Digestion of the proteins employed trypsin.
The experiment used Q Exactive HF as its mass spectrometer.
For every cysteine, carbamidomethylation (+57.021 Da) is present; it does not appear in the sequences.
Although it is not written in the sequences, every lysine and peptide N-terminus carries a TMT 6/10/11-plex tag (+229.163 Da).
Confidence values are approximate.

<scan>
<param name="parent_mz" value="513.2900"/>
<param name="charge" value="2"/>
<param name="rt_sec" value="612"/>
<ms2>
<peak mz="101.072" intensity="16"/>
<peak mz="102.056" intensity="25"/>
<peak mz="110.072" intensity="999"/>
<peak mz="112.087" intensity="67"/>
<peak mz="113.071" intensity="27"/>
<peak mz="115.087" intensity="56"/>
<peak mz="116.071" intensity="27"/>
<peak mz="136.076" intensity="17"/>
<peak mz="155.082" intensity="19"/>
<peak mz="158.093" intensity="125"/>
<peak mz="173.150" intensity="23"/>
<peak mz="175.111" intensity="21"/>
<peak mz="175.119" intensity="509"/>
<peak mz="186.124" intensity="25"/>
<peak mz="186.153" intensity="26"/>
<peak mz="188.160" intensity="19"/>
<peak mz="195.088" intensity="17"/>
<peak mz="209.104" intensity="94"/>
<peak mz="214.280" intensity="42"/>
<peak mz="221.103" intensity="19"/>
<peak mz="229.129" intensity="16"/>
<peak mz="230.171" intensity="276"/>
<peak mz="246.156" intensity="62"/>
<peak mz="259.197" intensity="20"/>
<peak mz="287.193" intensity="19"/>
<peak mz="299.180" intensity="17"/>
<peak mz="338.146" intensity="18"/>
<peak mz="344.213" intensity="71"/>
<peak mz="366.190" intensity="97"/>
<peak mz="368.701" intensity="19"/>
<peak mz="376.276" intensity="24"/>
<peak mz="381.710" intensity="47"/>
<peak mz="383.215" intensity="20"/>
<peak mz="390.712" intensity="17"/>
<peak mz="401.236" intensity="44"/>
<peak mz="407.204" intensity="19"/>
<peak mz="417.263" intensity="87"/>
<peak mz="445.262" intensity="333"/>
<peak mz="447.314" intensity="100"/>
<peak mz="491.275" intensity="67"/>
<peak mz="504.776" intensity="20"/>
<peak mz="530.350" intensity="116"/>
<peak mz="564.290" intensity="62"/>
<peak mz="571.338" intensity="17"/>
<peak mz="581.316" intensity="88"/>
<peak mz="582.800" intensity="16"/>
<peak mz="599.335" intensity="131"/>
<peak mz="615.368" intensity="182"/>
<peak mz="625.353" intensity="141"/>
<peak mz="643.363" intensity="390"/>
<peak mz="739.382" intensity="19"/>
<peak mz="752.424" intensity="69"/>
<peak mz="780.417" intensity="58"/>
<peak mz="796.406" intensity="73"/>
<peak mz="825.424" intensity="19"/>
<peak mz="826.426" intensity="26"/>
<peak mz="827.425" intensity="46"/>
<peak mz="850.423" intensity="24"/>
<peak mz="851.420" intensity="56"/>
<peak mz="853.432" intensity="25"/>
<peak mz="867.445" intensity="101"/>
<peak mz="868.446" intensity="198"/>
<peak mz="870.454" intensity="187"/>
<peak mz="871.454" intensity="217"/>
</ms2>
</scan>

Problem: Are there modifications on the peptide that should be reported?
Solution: Nope.

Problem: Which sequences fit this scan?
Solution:
* GGTPTHAR 0.99

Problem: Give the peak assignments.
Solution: 110.072 immonium H; 112.087 immonium R-NH3; 158.093 y_1-NH3; 175.119 y_1; 209.104 internal HA; 229.129 y_2-NH3; 230.171 intact tag; 246.156 y_2; 259.197 a_1; 287.193 b_1; 344.213 b_2; 366.190 y_3-NH3; 381.710 b_6-H2O^2+; 383.215 y_3; 390.712 b_6^2+; 407.204 internal PTHA; 417.263 a_3; 445.262 b_3; 504.776 p-NH3^2+; 564.290 y_5-NH3; 581.316 y_5; 615.368 a_5; 625.353 b_5-H2O; 643.363 b_5; 739.382 y_7; 752.424 a_6; 780.417 b_6